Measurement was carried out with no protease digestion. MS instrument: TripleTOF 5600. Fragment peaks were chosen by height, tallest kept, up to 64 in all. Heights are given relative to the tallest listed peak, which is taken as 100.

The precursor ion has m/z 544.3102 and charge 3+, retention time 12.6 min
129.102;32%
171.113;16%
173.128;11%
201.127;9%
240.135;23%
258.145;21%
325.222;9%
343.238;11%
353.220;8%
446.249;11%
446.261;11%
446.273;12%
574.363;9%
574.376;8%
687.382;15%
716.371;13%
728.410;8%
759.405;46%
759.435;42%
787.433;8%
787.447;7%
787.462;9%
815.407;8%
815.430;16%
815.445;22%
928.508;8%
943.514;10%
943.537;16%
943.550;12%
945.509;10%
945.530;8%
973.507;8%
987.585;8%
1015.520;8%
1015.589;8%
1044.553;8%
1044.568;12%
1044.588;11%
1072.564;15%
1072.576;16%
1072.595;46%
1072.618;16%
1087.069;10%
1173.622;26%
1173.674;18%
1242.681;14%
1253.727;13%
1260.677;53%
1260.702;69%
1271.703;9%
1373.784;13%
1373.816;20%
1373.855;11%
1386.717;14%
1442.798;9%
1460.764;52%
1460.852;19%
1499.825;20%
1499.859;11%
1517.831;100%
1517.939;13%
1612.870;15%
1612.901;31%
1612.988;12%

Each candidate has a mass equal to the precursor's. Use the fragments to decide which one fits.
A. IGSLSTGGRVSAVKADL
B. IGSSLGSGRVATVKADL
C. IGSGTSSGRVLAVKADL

A = IGSLSTGGRVSAVKADL. The number of matched b and y ions is 13 for A, 10 for B and 8 for C.

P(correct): 0.99
Peak annotations:
- 171.113: b2
- 240.135: b3-H2O
- 258.145: b3
- 353.220: b4-H2O
- 446.261: y4
- 687.382: y14^2
- 759.405: y16^2
- 928.508: b10
- 1015.589: y10
- 1072.618: y11
- 1173.674: y12
- 1242.681: y13-H2O
- 1260.702: y13
- 1373.784: y14
- 1442.798: y15-H2O
- 1499.825: b16
- 1517.831: y16